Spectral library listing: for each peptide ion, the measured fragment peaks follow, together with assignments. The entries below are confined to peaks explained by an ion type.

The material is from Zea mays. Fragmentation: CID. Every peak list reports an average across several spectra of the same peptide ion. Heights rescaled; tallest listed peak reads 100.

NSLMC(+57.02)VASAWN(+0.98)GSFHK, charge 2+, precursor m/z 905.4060
284.165|15 (y(2))
297.150|21 (b(3)-H2O)
315.161|46 (b(3))
332.160|12 (internal SLM)
446.198|15 (b(4))
500.258|18 (y(4)-H2O)
575.287|84 (y(5))
588.216|20 (b(5)-H2O)
589.205|15 (b(5)-NH3)
606.241|15 (b(5))
674.286|13 (y(12)-NH3 2+)
687.277|14 (b(6)-H2O)
690.312|92 (y(6))
748.324|15 (y(13) 2+)
759.306|14 (b(7)-NH3)
776.332|26 (b(7))
846.343|19 (b(8)-NH3)
876.389|48 (y(7))
947.426|53 (y(8))
1034.464|64 (y(9))
1105.491|100 (y(10))
1204.563|23 (y(11))
1205.550|12 (y(11) 13C)
1364.585|16 (y(12))
1365.610|12 (y(12) 13C)
Probability: 0.99

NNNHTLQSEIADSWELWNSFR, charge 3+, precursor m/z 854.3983
409.214|25 (y(3))
519.726|29 (b(9) 2+)
523.255|55 (y(4))
569.271|18 (y(8) 2+)
576.266|38 (b(10) 2+)
611.786|26 (b(11) 2+)
669.297|32 (b(12) 2+)
692.301|11 (y(5)-NH3)
694.317|17 (b(6))
703.810|20 (b(13)-H2O 2+)
709.332|100 (y(5))
712.814|30 (b(13) 2+)
796.850|19 (b(14)-H2O 2+)
805.853|12 (b(14) 2+)
806.352|13 (b(14) 2+ 13C)
822.414|77 (y(6))
848.391|12 (parent-H2O 3+)
861.363|20 (b(15)-H2O 2+)
870.372|52 (b(15) 2+)
909.401|9 (b(8))
917.910|20 (b(16)-H2O 2+)
926.916|35 (b(16) 2+)
951.459|49 (y(7))
1038.446|37 (b(9))
1076.971|12 (b(18) 2+)
1137.530|17 (y(8))
1151.530|12 (b(10))
1152.516|8 (b(10) 13C)
1224.566|18 (y(9))
1339.589|10 (y(10))
Probability: 0.99